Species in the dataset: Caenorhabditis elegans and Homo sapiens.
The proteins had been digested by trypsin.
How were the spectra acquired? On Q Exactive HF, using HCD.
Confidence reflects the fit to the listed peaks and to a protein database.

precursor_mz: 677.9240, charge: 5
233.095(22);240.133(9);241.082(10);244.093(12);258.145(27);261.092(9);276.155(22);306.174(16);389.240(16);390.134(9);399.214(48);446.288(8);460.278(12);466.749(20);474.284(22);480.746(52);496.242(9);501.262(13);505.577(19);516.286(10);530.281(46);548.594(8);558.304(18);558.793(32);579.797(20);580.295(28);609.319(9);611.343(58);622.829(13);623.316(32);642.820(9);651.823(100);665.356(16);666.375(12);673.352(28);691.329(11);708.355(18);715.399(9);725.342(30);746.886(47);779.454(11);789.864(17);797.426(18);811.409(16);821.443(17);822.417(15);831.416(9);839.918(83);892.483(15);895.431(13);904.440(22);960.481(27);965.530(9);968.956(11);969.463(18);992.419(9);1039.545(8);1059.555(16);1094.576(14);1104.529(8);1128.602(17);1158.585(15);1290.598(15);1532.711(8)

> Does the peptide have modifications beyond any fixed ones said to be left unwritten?
Yes (oxidation on M12).

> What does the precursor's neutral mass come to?
Take the m/z, subtract 1.00728, multiply what remains by 5, and you get 3384.584 Da.

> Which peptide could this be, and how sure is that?
1. RAFVHWYVGEGM(ox)EEGEFTEAREDLAALEK, firm, 99%

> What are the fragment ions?
m/z 244.093: internal GEG
m/z 258.145: y2-H2O
m/z 276.155: y2
m/z 306.174: b5²⁺
m/z 389.240: y3
m/z 399.214: b6²⁺
m/z 446.288: a4
m/z 460.278: y4
m/z 474.284: b4
m/z 480.746: b7²⁺
m/z 530.281: b8²⁺
m/z 558.304: y10²⁺
m/z 558.793: b9²⁺
m/z 611.343: b5
m/z 622.829: y11²⁺
m/z 623.316: b10²⁺
m/z 642.820: b11-H2O²⁺
m/z 651.823: b11²⁺
m/z 673.352: y12²⁺
m/z 725.342: b12²⁺
m/z 746.886: y13²⁺
m/z 789.864: b13²⁺
m/z 797.426: b6
m/z 811.409: y14²⁺
m/z 839.918: y15²⁺
m/z 895.431: y16-H2O²⁺
m/z 904.440: y16²⁺
m/z 960.481: b7
m/z 968.956: y17²⁺
m/z 969.463: y17²⁺ 13C
m/z 1059.555: b8

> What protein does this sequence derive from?
Tubulin alpha-2 chain (tba-2, P34690, Caenorhabditis elegans), residues 400 to 428; it is shared, with other genes numbering 3.

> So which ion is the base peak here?
The peak at m/z 651.823 comes from b11²⁺, that is, the first 11 residues (RAFVHWYVGEG), charge 2+.